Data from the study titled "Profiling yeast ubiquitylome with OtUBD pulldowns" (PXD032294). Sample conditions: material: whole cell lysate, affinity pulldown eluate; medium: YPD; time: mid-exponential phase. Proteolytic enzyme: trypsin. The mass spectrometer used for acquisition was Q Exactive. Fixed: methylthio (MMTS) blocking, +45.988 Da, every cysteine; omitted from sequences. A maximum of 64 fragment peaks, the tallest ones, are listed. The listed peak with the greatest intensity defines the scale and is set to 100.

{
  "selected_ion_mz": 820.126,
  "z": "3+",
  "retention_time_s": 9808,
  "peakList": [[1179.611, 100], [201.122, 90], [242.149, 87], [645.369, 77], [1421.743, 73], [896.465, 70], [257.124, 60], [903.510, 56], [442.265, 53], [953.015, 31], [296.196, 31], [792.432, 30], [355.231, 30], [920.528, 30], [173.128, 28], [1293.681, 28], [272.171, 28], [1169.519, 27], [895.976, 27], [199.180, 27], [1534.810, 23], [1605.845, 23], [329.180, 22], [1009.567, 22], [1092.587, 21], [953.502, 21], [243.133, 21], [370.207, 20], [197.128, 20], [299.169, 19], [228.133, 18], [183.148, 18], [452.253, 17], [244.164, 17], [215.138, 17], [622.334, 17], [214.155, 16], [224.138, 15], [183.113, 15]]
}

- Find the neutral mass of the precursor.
  Result 2457.356 Da; calc: (m/z − 1.00728) × 3.

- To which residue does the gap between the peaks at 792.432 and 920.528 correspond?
  The gap equals 128.096 and corresponds to lysine (K), which has a residue mass of 128.095.

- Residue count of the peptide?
  Its length is 22 residues.

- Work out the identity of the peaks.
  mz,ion
272.17,y2
645.37,y5
792.43,y6
920.53,y7
1092.59,y9
1179.61,y10
1421.74,y12
1534.81,y13
1605.85,y14
895.98,y16^2
201.12,b2
442.27,b4
903.51,y7-NH3
452.25,y7-NH3^2
183.11,b2-H2O
296.20,b3-H2O
173.13,a2
214.16,int LQ-CO
215.14,int IE-CO
228.13,int IN
242.15,int LQ
243.13,int IE
257.12,int NAA
299.17,int INA
329.18,int SLQ
355.23,int LQL
370.21,int INAA

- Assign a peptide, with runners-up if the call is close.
  LSLQLINAAIEISGDKFPLYPR (99%)

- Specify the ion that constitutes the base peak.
  m/z 1179.611 is identified as y10, representing the last 10 residues (SGDKFPLYPR), charge 1+.

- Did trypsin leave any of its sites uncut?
  Uncut after K16; total 1.

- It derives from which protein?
  ARF guanine-nucleotide exchange factor 1 (GEA1, P47102), residues 343 to 364.

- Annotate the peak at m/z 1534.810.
  The peak at m/z 1534.810 is assigned to y13, which represents the last 13 residues (IEISGDKFPLYPR), charge 1+.